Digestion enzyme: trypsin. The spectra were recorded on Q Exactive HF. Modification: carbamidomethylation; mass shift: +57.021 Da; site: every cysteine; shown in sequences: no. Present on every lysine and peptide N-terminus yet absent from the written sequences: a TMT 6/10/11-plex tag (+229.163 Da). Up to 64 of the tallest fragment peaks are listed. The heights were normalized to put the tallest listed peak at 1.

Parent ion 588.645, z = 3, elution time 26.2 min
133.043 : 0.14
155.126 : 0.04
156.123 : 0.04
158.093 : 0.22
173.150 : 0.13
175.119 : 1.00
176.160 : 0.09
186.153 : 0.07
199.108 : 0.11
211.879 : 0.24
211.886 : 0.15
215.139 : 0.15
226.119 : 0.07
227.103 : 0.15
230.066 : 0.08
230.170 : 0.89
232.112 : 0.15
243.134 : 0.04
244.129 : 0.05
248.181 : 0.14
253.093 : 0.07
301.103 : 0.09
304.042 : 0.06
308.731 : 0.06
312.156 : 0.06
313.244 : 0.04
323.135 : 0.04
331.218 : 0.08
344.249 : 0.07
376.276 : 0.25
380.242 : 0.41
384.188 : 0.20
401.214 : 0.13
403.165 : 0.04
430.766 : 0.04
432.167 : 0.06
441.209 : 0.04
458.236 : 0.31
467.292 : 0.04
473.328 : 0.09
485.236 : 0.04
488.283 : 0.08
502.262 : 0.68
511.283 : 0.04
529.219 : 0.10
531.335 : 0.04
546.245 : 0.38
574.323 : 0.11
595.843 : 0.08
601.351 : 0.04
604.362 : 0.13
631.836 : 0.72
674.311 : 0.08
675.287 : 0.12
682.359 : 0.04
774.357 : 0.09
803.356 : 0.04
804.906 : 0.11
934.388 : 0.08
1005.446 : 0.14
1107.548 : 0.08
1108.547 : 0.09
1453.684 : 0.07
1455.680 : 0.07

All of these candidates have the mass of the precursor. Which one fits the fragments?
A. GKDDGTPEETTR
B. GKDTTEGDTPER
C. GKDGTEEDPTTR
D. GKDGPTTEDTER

B; GKDTTEGDTPER. Looking at matched b and y ions, we get 3 for A, 11 for B, 3 for C and 3 for D.

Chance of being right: 0.99
Fragment annotation:
* 158.093 = y1-NH3
* 175.119 = y1
* 199.108 = int(TP)
* 227.103 = int(PE)
* 230.170 = intact tag
* 380.242 = b3++
* 384.188 = y3-NH3
* 401.214 = y3
* 430.766 = b4++
* 485.236 = y4-NH3
* 502.262 = y4
* 574.323 = b7++
* 631.836 = b8++
* 674.311 = y6
* 682.359 = b9++
* 803.356 = y7
* 1005.446 = y9